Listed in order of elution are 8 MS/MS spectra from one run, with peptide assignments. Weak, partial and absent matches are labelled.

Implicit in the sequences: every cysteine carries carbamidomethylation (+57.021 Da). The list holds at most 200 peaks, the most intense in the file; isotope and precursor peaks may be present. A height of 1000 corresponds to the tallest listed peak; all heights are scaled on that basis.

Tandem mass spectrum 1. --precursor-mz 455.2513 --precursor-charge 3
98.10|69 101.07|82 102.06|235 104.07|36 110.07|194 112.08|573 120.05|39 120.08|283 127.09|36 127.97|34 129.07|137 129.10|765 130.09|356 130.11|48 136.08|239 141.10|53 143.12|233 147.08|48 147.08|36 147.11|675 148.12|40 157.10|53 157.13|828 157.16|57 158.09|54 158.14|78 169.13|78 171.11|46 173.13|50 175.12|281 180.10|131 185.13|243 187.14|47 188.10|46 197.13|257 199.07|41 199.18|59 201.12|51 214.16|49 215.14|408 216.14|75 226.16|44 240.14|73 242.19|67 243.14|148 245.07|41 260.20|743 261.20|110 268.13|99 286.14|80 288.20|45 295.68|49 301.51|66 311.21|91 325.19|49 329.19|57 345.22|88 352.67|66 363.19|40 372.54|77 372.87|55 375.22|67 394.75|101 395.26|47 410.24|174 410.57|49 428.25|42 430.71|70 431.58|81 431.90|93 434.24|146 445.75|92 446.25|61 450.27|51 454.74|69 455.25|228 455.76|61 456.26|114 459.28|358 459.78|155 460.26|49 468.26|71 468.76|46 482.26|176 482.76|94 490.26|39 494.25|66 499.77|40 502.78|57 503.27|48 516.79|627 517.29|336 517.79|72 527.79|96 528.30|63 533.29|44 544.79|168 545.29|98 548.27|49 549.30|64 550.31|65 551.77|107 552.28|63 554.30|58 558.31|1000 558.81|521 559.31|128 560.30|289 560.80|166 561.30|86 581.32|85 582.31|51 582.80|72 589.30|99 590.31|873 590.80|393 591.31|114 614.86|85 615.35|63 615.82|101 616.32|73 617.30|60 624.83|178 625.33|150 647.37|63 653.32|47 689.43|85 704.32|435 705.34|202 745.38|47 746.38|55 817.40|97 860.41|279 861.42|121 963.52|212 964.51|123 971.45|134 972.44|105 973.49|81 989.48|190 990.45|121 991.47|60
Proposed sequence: ALM(ox)DEVVK(me2)ATSR
Probability: 90%
Could also be: nothing close
Mods: oxidation on M3 and dimethylation on K8
Error: +10.5 ppm
Precursor neutral mass: 1362.732 Da
Marked peaks: 558.31 [y10-CH4SO++]; 590.31 [y10++]; 157.13 [a2]; 516.79 [y9++]; 558.81 [y10-CH4SO++ 13C]; 459.28 [y8++]; 517.29 [y9++ 13C]; 175.12 [y1]; 185.13 [b2]; 102.06 [imm(E)]; 455.25 [precursor+++]; 459.78 [y8++ 13C]; 434.24 [y4]; 559.31 [y10-CH4SO++ 13C2]; 394.75 [y7++]; 345.22 [y6++]; 689.43 [y6]; 158.14 [a2 13C]; 517.79 [y9++ 13C2]; 158.09 [y1-NH3]; 450.27 [y8-H2O++]; 295.68 [y5++]; 395.26 [y7++ 13C]

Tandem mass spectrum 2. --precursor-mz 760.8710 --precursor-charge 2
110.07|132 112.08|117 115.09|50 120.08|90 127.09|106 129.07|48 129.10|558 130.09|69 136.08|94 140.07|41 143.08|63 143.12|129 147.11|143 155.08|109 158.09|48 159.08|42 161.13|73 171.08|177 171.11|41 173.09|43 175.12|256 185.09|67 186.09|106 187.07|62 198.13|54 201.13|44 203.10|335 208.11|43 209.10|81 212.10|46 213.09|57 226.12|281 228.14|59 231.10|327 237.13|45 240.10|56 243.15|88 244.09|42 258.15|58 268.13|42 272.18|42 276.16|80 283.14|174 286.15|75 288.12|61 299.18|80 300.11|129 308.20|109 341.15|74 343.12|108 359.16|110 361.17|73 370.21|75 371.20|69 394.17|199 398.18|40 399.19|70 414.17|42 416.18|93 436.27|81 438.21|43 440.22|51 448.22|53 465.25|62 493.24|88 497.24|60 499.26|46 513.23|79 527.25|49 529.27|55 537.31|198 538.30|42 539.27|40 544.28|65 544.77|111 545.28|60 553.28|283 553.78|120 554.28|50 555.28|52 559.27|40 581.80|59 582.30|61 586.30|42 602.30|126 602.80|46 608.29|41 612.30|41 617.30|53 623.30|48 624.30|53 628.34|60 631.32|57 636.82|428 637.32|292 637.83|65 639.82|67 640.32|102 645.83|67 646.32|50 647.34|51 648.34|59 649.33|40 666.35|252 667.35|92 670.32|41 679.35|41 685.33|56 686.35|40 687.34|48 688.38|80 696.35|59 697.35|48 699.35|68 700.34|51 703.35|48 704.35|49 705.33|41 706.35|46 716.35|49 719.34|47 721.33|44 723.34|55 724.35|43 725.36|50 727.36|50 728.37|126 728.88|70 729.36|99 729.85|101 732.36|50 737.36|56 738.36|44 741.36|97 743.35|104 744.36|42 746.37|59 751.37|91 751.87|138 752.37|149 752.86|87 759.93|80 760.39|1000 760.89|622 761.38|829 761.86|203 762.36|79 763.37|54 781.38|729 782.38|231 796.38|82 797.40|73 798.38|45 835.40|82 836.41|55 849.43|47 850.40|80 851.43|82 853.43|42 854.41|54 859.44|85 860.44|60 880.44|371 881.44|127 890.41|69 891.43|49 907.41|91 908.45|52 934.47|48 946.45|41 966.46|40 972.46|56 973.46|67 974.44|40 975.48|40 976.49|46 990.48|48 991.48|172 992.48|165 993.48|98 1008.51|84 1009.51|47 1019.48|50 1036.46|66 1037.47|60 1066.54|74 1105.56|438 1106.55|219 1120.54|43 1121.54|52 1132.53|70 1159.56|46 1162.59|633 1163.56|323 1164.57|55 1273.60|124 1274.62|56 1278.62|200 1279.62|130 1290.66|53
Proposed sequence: no confident match
Precursor neutral mass: 1519.727 Da

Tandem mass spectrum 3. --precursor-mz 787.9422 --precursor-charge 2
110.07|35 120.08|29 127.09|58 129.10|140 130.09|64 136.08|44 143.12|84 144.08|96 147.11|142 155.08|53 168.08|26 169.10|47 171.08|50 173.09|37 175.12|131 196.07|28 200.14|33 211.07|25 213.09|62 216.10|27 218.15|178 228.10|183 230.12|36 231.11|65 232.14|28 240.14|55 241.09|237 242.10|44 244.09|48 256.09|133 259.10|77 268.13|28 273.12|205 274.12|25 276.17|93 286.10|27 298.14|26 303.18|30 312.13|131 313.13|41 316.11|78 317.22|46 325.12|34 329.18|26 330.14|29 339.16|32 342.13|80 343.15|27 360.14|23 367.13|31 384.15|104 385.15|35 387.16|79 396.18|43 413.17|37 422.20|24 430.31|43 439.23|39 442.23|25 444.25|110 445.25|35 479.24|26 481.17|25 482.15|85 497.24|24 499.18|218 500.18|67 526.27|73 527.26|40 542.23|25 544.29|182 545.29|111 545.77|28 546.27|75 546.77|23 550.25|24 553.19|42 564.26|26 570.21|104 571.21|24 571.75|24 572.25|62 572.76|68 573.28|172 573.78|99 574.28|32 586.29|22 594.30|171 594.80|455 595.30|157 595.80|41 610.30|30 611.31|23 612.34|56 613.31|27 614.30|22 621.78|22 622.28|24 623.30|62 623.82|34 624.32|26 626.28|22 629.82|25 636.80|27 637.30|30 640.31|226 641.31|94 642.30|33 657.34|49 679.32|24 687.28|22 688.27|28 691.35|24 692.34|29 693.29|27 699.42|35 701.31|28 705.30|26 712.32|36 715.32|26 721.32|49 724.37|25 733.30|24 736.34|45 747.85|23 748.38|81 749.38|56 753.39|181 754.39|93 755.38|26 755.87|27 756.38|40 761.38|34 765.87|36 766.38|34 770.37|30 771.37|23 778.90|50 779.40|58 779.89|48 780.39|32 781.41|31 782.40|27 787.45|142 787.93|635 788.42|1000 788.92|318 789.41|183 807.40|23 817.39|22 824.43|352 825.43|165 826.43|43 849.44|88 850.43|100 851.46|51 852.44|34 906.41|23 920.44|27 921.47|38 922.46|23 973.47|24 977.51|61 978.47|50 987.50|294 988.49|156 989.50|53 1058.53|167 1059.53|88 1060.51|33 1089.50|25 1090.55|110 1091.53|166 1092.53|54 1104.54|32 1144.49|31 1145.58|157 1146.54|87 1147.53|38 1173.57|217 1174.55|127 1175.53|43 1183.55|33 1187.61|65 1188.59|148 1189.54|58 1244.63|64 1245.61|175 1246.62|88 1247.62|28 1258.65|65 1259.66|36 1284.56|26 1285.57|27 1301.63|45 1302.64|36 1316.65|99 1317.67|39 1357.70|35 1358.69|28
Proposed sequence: TAGVK(me)VETTEDLVAK
Probability: 70%
Could also be: TAGVKVE(me)TTEDLVAK (confidence 10%); something unlisted (confidence 20%)
Positional isomers that this scan does not fully resolve.
Precursor neutral mass: 1573.870 Da
Marked peaks for the leading candidate: 987.50 [y9-H2O]; 544.29 [y10-NH3++]; 218.15 [y2]; 573.28 [b11++]; 1145.58 [b11]; 988.49 [y9-H2O 13C]; 147.11 [y1]; 129.10 [y1-H2O]; 573.78 [b11++ 13C]; 1258.65 [b12]; 130.09 [y1-NH3]; 989.50 [y9-H2O 13C2]; 155.08 [b2-H2O]; 657.34 [y6-NH3]; 317.22 [y3]; 430.31 [y4]; 173.09 [b2]; 230.12 [b3]; 1259.66 [b12 13C]; 699.42 [b7]; 1357.70 [b13]; 200.14 [y2-H2O]; 574.28 [b11++ 13C2]; 1358.69 [b13 13C]; 329.18 [b4]; 629.82 [b12++]

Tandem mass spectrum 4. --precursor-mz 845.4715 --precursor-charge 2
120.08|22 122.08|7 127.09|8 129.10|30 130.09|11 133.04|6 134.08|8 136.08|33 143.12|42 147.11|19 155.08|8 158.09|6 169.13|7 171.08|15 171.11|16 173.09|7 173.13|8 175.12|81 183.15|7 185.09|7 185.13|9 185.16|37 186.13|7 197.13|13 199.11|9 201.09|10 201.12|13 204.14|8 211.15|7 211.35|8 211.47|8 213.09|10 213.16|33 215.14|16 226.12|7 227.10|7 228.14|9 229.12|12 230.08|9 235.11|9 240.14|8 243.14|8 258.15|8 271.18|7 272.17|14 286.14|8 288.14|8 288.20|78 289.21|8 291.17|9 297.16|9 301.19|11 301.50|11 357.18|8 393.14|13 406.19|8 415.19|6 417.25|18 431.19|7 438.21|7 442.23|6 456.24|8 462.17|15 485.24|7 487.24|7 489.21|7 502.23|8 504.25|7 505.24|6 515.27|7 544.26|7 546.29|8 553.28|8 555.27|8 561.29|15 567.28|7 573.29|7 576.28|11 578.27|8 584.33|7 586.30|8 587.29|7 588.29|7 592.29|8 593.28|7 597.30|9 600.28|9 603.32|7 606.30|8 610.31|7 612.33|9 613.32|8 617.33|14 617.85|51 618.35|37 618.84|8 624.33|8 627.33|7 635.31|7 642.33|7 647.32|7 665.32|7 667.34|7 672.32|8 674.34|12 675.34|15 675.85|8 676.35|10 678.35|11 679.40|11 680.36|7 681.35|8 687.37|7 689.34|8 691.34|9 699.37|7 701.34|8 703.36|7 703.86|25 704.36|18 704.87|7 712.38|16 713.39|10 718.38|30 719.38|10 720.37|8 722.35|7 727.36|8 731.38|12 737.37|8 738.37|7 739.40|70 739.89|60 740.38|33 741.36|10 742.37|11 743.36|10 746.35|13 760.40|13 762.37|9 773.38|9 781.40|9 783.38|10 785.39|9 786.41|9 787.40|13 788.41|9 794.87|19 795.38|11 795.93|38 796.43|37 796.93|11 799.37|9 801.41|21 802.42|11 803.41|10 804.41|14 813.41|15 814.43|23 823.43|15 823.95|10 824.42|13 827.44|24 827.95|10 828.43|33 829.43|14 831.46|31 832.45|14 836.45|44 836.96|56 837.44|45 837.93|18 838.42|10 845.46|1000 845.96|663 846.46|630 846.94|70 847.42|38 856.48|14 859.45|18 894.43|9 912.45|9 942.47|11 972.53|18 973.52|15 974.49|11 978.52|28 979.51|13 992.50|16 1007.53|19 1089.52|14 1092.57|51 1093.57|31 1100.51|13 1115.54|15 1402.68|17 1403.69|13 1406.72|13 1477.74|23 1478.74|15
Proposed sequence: VLAGDK(me)NFITAEELR
Probability: 85%
Could also be: something unlisted (confidence 15%)
Mods: methylation on K6
Error: +11.1 ppm
Precursor neutral mass: 1688.928 Da
Marked peaks: 845.46 [precursor++]; 845.96 [precursor++ 13C]; 846.46 [precursor++ 13C2]; 175.12 [y1]; 288.20 [y2]; 739.40 [y13++]; 836.96 [precursor-NH3++]; 1092.57 [y9]; 617.85 [y10++]; 836.45 [precursor-H2O++]; 795.93 [y14++]; 796.43 [y14++ 13C]; 618.35 [y10++ 13C]; 185.16 [a2]; 213.16 [b2]; 1093.57 [y9 13C]; 831.46 [y7]; 718.38 [y6]; 978.52 [y8]; 703.86 [y12++]; 1477.74 [y13]; 814.43 [y7-NH3]; 120.08 [imm(F)]; 859.45 [b8]; 972.53 [b9]; 704.36 [y12++ 13C]; 417.25 [y3]; 215.14 [int. IT]; 1478.74 [y13 13C]; 617.33 [y5]; 1406.72 [y12]; 197.13 [int. IT-H2O]; 796.93 [y14++ 13C2]; 201.09 [int. AE]; 719.38 [y6 13C]; 546.29 [y4]; 155.08 [int. TA-H2O]; 456.24 [b5]; 289.21 [y2 13C]; 701.34 [y6-NH3]; 173.09 [int. TA]; 271.18 [y2-NH3]; 158.09 [y1-NH3]

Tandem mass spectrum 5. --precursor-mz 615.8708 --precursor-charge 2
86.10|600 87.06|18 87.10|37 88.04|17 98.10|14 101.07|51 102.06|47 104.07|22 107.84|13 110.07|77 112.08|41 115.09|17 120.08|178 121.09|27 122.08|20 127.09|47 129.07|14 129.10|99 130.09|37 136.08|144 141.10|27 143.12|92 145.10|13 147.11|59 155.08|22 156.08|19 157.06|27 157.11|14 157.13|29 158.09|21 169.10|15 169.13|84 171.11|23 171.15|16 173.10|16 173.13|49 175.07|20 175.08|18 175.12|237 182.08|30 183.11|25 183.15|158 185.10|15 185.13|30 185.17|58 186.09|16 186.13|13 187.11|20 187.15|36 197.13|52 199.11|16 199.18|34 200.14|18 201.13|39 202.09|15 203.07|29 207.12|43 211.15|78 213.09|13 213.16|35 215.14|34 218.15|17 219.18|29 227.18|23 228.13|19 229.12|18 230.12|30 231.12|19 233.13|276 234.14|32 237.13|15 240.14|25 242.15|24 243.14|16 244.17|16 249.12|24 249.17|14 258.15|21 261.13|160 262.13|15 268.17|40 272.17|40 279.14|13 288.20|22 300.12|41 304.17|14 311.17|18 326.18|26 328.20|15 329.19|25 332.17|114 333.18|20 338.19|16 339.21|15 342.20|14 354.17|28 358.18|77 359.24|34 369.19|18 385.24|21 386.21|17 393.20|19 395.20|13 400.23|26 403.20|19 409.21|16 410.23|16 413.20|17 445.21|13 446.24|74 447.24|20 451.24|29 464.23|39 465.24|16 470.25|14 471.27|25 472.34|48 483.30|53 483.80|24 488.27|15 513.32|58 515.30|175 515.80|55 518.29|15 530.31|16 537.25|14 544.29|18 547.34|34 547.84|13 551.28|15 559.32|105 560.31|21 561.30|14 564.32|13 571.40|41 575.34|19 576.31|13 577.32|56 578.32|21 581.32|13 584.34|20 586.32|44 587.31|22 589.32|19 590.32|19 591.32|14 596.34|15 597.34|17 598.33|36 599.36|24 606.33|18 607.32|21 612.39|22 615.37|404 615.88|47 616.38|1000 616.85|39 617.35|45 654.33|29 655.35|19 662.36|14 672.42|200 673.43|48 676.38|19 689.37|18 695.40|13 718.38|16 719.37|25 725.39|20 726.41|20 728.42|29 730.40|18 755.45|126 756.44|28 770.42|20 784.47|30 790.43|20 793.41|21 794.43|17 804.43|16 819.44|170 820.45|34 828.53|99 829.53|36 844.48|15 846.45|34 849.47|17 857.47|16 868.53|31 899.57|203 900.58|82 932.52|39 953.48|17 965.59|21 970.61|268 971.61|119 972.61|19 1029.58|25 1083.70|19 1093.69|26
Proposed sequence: M(ox)LAAK(fo)TVLAIR
Probability: 90%
Could also be: nothing close
Mods: oxidation on M1 and formylation on K5
Error: +8.5 ppm
Precursor neutral mass: 1229.727 Da
Marked peaks: 86.10 [imm(L/I)]; 233.13 [a2]; 970.61 [y9]; 175.12 [y1]; 899.57 [y8]; 261.13 [b2]; 332.17 [b3]; 828.53 [y7]; 900.58 [y8 13C]; 197.13 [b2-CH4SO]; 472.34 [y4]; 571.40 [y5]; 268.17 [b3-CH4SO]; 87.10 [imm(L/I) 13C]; 359.24 [y3]; 234.14 [a2 13C]; 288.20 [y2]; 158.09 [y1-NH3]; 403.20 [b4]; 1083.70 [y10]; 339.21 [b4-CH4SO]; 596.34 [b6-CH4SO]; 262.13 [b2 13C]; 304.17 [a3]

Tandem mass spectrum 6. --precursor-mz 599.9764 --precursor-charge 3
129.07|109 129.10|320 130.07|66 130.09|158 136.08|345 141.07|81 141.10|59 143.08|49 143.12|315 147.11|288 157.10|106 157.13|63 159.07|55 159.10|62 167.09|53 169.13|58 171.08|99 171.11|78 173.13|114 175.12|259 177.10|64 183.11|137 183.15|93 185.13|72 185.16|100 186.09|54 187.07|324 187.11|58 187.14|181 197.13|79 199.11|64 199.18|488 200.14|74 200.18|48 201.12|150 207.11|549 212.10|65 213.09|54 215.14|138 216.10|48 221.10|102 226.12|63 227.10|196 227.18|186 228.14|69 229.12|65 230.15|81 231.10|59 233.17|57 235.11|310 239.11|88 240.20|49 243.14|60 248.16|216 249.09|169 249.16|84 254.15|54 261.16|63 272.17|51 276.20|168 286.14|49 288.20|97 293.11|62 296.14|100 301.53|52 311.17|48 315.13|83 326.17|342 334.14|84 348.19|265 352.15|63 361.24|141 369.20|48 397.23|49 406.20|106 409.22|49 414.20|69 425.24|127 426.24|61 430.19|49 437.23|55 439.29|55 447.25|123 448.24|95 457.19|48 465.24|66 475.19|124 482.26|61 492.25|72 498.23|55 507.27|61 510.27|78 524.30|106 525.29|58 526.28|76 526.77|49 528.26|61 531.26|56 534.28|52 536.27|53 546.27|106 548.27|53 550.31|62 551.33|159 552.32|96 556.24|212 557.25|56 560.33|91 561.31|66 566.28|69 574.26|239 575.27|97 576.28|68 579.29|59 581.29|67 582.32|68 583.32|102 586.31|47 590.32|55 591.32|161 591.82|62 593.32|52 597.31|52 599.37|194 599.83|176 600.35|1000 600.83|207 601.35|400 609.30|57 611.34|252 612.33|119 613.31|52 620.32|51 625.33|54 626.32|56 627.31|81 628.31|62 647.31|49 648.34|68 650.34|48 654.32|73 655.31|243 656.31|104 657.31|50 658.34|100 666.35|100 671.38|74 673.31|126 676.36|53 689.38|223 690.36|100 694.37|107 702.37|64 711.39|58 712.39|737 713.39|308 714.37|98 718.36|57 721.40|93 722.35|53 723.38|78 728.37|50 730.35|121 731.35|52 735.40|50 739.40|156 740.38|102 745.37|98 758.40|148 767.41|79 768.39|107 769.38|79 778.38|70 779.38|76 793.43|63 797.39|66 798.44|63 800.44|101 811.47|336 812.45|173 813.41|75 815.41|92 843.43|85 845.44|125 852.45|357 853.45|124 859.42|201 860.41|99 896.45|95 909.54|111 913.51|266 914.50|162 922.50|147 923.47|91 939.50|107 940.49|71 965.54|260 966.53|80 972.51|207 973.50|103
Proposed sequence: M(ox)TPEVVGEQVTSYLTK
Probability: 95%
Could also be: nothing close
Mods: oxidation on M1
Error: +11.5 ppm
Precursor neutral mass: 1796.907 Da
Marked peaks: 712.39 [y6]; 136.08 [imm(Y)]; 326.17 [int. PEV]; 811.47 [y7]; 129.10 [y1-H2O]; 713.39 [y6 13C]; 147.11 [y1]; 348.19 [y6-NH3++]; 611.34 [y5]; 655.31 [b6-H2O]; 574.26 [b5]; 248.16 [y2]; 556.24 [b5-H2O]; 249.09 [b2]; 130.09 [y1-NH3]; 922.50 [y8-NH3]; 361.24 [y3]; 425.24 [int. PEVV]; 673.31 [b6]; 475.19 [b4]; 730.35 [b7]; 694.37 [y6-H2O]; 939.50 [y8]; 524.30 [y4]; 656.31 [b6-H2O 13C]; 221.10 [a2]; 315.13 [int. GEQ]; 230.15 [y2-H2O]; 414.20 [int. VGEQ]; 465.24 [int. TSYL]; 352.15 [int. TSY]; 482.26 [int. PEVVG]; 426.24 [int. PEVV 13C]; 718.36 [y13-NH3++]; 557.25 [b5-H2O 13C]; 254.15 [y4-NH3++]; 731.35 [b7 13C]; 657.31 [b6-H2O 13C2]; 397.23 [y7-H2O++]; 286.14 [int. VGE]

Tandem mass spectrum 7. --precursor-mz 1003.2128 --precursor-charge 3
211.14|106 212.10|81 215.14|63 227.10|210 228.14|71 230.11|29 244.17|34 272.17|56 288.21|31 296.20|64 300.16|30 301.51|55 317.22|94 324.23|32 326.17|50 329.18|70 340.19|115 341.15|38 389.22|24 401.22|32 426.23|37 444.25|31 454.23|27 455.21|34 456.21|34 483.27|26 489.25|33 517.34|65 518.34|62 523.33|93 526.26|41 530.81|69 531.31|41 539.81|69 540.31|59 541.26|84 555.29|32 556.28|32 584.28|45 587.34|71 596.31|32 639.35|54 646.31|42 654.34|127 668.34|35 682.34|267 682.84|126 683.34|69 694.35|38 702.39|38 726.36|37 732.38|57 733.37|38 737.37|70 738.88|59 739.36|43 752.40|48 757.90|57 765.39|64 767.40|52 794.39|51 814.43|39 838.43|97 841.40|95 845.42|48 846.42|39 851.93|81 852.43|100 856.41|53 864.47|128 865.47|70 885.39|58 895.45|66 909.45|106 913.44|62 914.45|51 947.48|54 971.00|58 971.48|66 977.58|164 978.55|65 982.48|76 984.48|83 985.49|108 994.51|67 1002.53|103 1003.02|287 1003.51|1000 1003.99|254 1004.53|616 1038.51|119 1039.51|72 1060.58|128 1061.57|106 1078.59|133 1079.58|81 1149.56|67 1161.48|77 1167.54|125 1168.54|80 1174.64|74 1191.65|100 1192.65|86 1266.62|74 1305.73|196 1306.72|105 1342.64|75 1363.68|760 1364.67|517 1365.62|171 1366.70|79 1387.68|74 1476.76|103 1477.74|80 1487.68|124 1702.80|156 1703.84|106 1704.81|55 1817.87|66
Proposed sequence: LPIPESQVITINPELPVEEAAEDYAK(me)K
Probability: 75%
Could also be: LPIPESQVITINPELPVEEAAEDYAKK(me) (confidence 5%); something unlisted (confidence 20%)
Positional isomers that this scan does not fully resolve.
Precursor neutral mass: 3006.617 Da
Marked peaks for the leading candidate: 1363.68 [y12]; 1364.67 [y12 13C]; 682.34 [y12++]; 1305.73 [b12]; 977.58 [b9]; 1078.59 [b10]; 864.47 [b8]; 654.34 [int. PESQVI]; 682.84 [y12++ 13C]; 1167.54 [y10]; 1038.51 [y9]; 340.19 [int. IPE]; 211.14 [b2]; 909.45 [y8]; 1476.76 [y13]; 852.43 [y15++ 13C]; 838.43 [y7]; 523.33 [y4]; 851.93 [y15++]; 1168.54 [y10 13C]; 1266.62 [y11]; 1039.51 [y9 13C]; 865.47 [b8 13C]; 329.18 [int. TIN]; 683.34 [y12++ 13C2]; 1149.56 [y10-H2O]; 738.88 [y13++]; 767.40 [y6]; 794.39 [y14-H2O++]; 326.17 [int. PVE]; 584.28 [y10++]; 341.15 [int. NPE]; 426.23 [int. TINP]; 324.23 [b3]; 454.23 [int. INPE]

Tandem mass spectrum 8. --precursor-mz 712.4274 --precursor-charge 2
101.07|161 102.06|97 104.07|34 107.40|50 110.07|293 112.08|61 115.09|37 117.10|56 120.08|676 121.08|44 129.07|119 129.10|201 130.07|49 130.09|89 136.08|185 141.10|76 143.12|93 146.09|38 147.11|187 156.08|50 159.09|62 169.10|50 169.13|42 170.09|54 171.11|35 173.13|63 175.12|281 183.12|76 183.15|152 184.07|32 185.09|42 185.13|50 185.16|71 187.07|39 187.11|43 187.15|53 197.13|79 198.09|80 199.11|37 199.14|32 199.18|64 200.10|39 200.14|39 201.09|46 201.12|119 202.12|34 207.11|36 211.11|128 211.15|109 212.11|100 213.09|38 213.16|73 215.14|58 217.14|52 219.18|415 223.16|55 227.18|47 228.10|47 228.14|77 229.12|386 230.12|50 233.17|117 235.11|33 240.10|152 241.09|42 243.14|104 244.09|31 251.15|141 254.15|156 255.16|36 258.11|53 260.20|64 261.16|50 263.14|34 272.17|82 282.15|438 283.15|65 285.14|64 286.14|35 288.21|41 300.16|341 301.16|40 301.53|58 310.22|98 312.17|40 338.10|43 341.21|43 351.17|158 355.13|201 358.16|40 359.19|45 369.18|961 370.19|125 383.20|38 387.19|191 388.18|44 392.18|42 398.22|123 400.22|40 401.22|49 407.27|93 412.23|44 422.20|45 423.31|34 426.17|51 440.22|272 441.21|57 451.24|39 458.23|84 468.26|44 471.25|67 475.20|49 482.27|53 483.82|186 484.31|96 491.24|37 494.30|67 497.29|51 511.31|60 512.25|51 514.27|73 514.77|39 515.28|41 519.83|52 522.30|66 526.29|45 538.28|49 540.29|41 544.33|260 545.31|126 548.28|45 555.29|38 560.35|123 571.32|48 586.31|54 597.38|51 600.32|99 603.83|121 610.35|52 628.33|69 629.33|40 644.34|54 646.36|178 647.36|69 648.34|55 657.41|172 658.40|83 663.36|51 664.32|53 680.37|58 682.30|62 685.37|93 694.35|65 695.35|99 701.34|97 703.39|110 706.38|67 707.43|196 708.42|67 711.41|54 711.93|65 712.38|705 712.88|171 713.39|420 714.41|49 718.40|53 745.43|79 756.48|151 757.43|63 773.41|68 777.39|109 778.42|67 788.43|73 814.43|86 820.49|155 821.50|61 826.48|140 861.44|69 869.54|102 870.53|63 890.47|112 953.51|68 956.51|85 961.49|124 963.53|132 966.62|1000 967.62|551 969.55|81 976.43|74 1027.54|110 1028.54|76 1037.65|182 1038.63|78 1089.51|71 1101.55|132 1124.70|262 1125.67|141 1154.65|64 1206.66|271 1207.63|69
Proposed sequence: (fo)-LSASAPLVIHFLK
Probability: 85%
Could also be: something unlisted (confidence 15%)
Mods: formylation on the N-terminus
Error: +11.8 ppm
Precursor neutral mass: 1422.840 Da
Marked peaks: 966.62 [y8]; 369.18 [b4-H2O]; 120.08 [imm(F)]; 967.62 [y8 13C]; 282.15 [b3-H2O]; 229.12 [b2]; 300.16 [b3]; 110.07 [imm(H)]; 440.22 [b5-H2O]; 1124.70 [y10]; 544.33 [y4]; 129.10 [y1-H2O]; 707.43 [int. PLVIHF]; 387.19 [b4]; 147.11 [y1]; 483.82 [y8++]; 1037.65 [y9]; 657.41 [y5]; 183.15 [int. PL-CO]; 756.48 [y6]; 251.15 [int. IH]; 211.11 [b2-H2O]; 370.19 [b4-H2O 13C]; 398.22 [int. IHF]; 201.12 [a2]; 233.17 [int. FL-CO]; 211.15 [int. PL]; 310.22 [int. PLV]; 407.27 [y3]; 130.09 [y1-NH3]; 458.23 [b5]; 272.17 [a3]; 141.10 [int. AP-CO]; 213.16 [int. LV]; 283.15 [b3-H2O 13C]; 260.20 [y2]; 285.14 [int. HF]; 511.31 [int. IHFL]; 223.16 [int. IH-CO]; 497.29 [int. VIHF]; 230.12 [b2 13C]; 169.10 [int. AP]; 261.16 [int. FL]; 121.08 [imm(F) 13C]; 301.16 [b3 13C]; 555.29 [b6]

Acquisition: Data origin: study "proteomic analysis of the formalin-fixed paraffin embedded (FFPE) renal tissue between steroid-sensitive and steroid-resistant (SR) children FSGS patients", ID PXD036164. The sample originates from Homo sapiens. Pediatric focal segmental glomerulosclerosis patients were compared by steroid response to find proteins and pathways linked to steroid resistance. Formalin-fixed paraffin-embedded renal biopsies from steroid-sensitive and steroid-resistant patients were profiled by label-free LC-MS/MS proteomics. Experimental condition: material: kidney biopsy, formalin-fixed paraffin-embedded; clinical group: focal segmental glomerulosclerosis (children). Protease for the digest: trypsin. MS/MS on Q Exactive HF, fragmentation by HCD.